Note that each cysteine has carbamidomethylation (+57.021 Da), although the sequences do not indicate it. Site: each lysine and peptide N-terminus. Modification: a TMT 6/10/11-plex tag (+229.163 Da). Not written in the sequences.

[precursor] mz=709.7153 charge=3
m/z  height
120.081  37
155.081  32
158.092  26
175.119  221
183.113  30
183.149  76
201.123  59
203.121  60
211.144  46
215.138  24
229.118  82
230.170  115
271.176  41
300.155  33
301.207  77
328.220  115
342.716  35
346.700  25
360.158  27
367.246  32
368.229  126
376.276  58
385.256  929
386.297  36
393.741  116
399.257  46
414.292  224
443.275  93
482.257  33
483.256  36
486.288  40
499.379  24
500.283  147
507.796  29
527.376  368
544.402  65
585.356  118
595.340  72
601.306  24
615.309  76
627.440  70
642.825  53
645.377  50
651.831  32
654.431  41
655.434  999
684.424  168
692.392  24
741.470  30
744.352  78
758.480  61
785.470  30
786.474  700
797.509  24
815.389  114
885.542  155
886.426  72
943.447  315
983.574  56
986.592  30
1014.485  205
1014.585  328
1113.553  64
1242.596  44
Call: ALLQMVEVAGAAEDDPLR
P(correct): 99%
Elemental formula: C89[13C]4H156N23[15N]O30S | Mass error: -0.2 ppm | Backbone bonds with an ion: 16 of 17 | Protein: Anion exchange protein 2 (Slc4a2, P23347) | Order taken from the database: P16-L17
Peak assignments: y1-17 (158.092); y1 (175.119); internal PL-28 (183.149); internal VE-28 (201.123); internal PL (211.144); internal VE (229.118); intact tag (230.170); y2-17 (271.176); internal EVA (300.155); b1 (301.207); internal MVE (360.158); y3-18 (367.246); y3-17 (368.229); y3 (385.256); a2 (386.297); b2 (414.292); y4-17 (483.256); a3 (499.379); y4 (500.283); b3 (527.376); y5 (615.309); a4 (627.440); b4 (655.434); y6 (744.352); a5 (758.480); b5 (786.474); y7 (815.389); b6 (885.542); y8 (886.426); y9 (943.447); a7 (986.592); y10 (1014.485); b7 (1014.585); y11 (1113.553); y12 (1242.596)

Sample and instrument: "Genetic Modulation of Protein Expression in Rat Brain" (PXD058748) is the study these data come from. In terms of species, the sample is from Rattus norvegicus. Sample details: material: whole brain. Peptides were generated by digestion with trypsin. Acquisition: HCD on Orbitrap Fusion.